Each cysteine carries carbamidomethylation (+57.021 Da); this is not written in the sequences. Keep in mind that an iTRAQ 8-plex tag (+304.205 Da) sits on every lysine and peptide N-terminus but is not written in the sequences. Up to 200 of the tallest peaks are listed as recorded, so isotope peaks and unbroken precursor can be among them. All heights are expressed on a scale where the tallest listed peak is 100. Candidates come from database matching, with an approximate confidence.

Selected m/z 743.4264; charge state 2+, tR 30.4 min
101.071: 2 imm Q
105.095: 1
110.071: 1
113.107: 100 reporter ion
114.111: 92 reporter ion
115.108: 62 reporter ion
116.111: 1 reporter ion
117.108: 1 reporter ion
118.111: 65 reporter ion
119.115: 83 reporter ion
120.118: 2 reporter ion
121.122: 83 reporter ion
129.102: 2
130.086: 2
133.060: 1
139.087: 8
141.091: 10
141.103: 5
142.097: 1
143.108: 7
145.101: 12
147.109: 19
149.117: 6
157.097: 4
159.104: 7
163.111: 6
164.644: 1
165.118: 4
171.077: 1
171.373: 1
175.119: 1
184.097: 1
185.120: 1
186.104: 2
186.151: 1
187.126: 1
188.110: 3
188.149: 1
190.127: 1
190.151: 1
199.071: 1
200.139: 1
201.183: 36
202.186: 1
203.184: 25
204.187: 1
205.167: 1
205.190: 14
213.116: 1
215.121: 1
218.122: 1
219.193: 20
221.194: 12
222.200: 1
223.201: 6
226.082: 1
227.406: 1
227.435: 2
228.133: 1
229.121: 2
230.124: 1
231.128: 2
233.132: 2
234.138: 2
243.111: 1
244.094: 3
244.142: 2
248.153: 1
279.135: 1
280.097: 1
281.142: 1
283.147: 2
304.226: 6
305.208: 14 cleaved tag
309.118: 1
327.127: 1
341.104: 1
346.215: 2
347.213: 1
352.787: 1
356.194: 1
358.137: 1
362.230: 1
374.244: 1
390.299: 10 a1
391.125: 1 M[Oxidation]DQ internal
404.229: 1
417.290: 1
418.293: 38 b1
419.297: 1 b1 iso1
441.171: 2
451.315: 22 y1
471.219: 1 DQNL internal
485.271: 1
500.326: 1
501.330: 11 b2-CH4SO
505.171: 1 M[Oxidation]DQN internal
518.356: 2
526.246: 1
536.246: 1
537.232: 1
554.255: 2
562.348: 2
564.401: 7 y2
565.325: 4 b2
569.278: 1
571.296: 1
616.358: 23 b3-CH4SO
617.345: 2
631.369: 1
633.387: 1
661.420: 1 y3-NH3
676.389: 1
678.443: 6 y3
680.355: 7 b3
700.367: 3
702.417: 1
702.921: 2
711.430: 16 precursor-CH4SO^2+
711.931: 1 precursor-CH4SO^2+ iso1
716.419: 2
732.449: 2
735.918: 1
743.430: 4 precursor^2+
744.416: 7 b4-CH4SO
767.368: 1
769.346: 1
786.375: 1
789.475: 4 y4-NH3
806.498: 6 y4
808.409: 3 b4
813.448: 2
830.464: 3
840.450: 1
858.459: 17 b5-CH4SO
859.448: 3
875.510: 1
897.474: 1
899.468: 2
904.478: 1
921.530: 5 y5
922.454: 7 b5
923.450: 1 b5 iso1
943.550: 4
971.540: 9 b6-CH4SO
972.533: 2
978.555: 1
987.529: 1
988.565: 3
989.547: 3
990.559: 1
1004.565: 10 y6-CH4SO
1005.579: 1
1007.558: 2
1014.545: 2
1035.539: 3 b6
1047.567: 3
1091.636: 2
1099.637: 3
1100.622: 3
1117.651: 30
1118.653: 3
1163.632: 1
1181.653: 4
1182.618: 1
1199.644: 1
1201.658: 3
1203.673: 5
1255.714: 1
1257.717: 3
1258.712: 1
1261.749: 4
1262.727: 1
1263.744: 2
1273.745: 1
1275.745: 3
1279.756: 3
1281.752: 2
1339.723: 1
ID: LM[Oxidation]DQNLK
Confidence: almost certain, 99%
Theoretical neutral mass: 1484.8482 Da
Mass error: -6.7 ppm
Matched intensity: 63%
Measured neutral mass: 1484.838 Da
Order not shown by the fragments: none

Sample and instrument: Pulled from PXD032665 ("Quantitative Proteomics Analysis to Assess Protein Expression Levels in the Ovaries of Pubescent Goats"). The specimen is from Capra hircus. Recorded for this sample: strain: Anhui white goat; material: ovary; itraq mix: prepubertal and pubertal ovaries. Digested with trypsin. Instrument | Q Exactive HF.